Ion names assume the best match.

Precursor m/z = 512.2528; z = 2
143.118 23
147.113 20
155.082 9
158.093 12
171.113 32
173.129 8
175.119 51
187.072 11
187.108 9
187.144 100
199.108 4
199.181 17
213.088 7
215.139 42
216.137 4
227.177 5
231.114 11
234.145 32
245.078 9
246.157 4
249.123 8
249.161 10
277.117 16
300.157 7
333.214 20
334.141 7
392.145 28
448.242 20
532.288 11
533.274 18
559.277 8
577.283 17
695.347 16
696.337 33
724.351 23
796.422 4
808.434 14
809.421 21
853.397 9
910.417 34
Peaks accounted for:
147.113 → y(1) +K
234.145 → y(2) +S
333.214 → y(3) +V
448.242 → y(4) +D
577.283 → y(5) +E
724.351 → y(6) +F
853.397 → y(7) +E
910.417 → y(8) +G
171.113 → b(2) +LG
300.157 → b(3) +E
216.137 → y(2)-H2O
559.277 → y(5)-H2O
143.118 → a(2)
334.141 → GEF internal
392.145 → FED internal
Shortlist:
1. LGEFEDVSK - 0.99
Modifications: none; Calculated mass: 1022.4920 Da; Error: -1.0 ppm; Intensity explained: 39%; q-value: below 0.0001; Residues the ladder does not order: none

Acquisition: Species: Equus caballus. Plasma lysed in Na2CO3 with inhibitors, sonicated, urea/thiourea denatured, reduced (DTT), alkylated (iodoacetamide), Lys-C/trypsin digested, lipids precipitated with formic acid, desalted; processed in batches of 12; LC-MS/MS on Orbitrap (Exactive Plus / Exploris 480). For digestion, trypsin was used. Fragmentation was done with HCD.